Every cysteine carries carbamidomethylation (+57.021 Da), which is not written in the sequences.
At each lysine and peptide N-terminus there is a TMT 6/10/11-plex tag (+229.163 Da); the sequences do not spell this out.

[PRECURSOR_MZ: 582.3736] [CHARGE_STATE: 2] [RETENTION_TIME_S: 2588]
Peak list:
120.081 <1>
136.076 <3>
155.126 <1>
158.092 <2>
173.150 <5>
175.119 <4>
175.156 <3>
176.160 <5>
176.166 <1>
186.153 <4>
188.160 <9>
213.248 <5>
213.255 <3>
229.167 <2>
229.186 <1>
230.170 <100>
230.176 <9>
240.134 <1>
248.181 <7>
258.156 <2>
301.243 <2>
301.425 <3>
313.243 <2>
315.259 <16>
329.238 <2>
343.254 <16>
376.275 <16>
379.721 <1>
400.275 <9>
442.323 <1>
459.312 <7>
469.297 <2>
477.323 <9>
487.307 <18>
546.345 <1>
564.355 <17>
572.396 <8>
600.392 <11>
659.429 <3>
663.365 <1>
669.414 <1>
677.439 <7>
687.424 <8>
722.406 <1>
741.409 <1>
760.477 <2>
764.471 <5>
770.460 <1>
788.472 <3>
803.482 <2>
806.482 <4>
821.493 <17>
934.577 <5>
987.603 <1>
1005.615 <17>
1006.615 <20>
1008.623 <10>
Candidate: LGSLSTK
Probability correct: 99%
Chemical formula: C46[13C]8H96N10[15N]2O15
Calculated mass: 1162.7327 Da
Precursor error: -0.1 ppm
Intensity explained: 66%
From protein: Ras-specific guanine nucleotide-releasing factor 1 (Rasgrf1, P27671)
Species: Mus musculus
Observed mass: 1162.733 Da
Stretches of unproven order: none
Fragment ions:
230.170: tag ion
487.307: b3
821.493: y6
564.355: y3
315.259: a1
376.275: y1
343.254: b1
600.392: b4
477.323: y2
400.275: b2
687.424: b5
572.396: a4
459.312: a3
677.439: y4
764.471: y5
659.429: y4-H2O
788.472: b6
469.297: b3-H2O
760.477: a6
803.482: y6-H2O
770.460: b6-H2O
546.345: y3-H2O
669.414: b5-H2O

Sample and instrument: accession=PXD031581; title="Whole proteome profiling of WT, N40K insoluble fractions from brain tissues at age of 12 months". The analysed material came from Mus musculus. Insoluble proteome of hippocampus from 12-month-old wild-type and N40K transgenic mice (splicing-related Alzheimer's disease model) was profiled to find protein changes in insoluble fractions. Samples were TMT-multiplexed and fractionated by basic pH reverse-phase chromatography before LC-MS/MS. Sample details: run type: fraction series; material: hippocampus; time: 12 months of age; extract: RIPA-insoluble fraction (8 M urea, 2% SDS); tmt mix: wild type and N40K transgenic; fraction: 29. Protease: trypsin. Instrument: Q Exactive HF; fragmentation: HCD.